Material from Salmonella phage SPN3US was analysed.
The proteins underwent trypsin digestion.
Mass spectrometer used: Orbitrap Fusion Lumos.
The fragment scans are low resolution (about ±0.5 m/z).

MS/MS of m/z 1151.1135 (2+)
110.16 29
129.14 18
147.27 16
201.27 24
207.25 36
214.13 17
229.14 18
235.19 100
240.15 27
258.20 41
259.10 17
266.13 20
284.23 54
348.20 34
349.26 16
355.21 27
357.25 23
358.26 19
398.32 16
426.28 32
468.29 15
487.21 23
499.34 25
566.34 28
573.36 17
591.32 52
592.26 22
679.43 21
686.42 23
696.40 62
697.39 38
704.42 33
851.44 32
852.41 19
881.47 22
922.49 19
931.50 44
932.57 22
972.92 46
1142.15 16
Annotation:
147.27,y_1
284.23,y_2
355.21,y_3
468.29,y_4
696.40,y_6
881.47,y_8
972.92,y_18++
259.10,b_2
592.26,b_5
852.41,b_7
129.14,y_1-H2O
266.13,y_2-H2O
679.43,y_6-NH3
1142.15,prec-H2O++
110.16,Imm-H
Likeliest peptide: (+43.01)-TNVPHIFAIGDIVGQPMLAHK (confidence 0.40)